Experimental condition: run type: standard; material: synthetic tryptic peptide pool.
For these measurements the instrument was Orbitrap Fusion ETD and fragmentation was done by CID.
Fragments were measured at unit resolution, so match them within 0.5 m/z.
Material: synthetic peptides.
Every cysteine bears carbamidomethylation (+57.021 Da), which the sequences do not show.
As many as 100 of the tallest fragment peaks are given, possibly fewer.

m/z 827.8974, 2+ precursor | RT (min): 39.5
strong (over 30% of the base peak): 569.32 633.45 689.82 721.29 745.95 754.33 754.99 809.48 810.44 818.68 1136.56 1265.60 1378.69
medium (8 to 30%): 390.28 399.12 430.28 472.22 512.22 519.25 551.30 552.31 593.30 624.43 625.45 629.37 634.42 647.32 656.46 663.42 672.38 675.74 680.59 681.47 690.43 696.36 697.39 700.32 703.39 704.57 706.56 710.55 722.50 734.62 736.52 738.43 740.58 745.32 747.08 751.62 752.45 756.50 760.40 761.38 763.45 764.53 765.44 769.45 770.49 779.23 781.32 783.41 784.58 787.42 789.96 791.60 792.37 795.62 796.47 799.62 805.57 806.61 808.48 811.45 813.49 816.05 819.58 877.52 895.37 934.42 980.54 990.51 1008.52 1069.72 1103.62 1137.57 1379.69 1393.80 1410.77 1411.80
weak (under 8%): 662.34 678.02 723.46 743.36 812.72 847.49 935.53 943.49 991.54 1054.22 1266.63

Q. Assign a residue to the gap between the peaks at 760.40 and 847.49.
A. Here the gap is 87.09, a match for serine (S) with its residue mass of 87.03.

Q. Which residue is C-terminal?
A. Glutamate (E).

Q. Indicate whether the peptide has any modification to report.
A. No modifications to list.

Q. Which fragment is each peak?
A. y3 390.28; y4 519.25; b5 593.30; b11^2 633.45; y5 647.32; b12^2 689.82; b6-18 703.39; b6 721.29; y6-17 743.36; b13^2 754.33; y6 760.40; y13^2 770.49; b7 808.48; parent-18^2 818.68; y7 847.49; b8 895.37; y8 934.42; y8+i 935.53; b9-18 990.51; b9 1008.52; b10 1136.56; b10+i 1137.57; b11 1265.60; b11+i 1266.63; b12 1378.69; b12+i 1379.69

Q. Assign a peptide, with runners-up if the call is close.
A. DVQHLQSSLQELEE - near certain, 99%

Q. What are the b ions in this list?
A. b5, b6, b7, b8, b9, b10, b11, b12 and b13.

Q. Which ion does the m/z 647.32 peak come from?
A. The peak at m/z 647.32 is assigned to y5, which represents the last 5 residues (QELEE), charge 1+.

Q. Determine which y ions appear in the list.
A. y3, y4, y5, y6, y7, y8 and y13.